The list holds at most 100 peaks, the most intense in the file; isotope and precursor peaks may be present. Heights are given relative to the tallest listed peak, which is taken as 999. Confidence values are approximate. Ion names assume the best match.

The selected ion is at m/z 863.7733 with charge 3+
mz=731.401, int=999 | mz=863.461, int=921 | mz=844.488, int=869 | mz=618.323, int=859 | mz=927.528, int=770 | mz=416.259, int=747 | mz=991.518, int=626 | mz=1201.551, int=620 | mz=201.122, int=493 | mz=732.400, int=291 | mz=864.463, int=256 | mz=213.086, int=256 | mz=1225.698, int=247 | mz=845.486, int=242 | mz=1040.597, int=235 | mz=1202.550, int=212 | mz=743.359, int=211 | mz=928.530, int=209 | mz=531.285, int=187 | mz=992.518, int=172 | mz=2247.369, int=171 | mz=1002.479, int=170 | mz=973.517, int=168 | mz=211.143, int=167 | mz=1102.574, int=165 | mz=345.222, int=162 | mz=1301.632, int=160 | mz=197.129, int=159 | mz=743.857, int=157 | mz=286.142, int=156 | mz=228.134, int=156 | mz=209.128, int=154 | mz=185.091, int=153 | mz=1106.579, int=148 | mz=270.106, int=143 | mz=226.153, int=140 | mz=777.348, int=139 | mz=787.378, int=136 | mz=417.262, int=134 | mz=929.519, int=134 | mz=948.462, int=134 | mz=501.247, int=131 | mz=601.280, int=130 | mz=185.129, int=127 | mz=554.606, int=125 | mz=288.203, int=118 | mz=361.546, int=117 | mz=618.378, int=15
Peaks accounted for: y7 at 731.401, y8 at 844.488, y6 at 618.323, y9-CH4SO at 927.528, y4 at 416.259, y9 at 991.518, b10 at 1201.551, int LS at 201.122, y7+i at 732.400, int PD at 213.086, y8+i at 845.486, b10+i at 1202.550, b13^2 at 743.359, y9-CH4SO+i at 928.530, y5 at 531.285, y9+i at 992.518, y9-H2O at 973.517, y3 at 345.222, b13^2+i at 743.857, int VDA at 286.142, b2-NH3 at 209.128, int PD-CO at 185.091, b2 at 226.153, b6 at 787.378, y4+i at 417.262, b8^2 at 501.247, b10^2 at 601.280, int AL at 185.129, y2 at 288.203
Leading candidate: KPWYPDVDAEVNALM(+15.99)LLSDAGIR
Probability: 0.99
Modifications: oxidation on M15
Calculated mass: 2588.2945 Da
Error: +1.4 ppm
Bonds covered: 13 of 22
Species: Phaeodactylum tricornutum

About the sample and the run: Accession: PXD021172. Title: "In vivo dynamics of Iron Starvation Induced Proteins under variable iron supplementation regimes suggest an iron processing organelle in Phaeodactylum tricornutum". Organism(s): Phaeodactylum tricornutum. The sample: material: cells. The enzyme used for digestion was trypsin. Data acquired on Q Exactive Plus.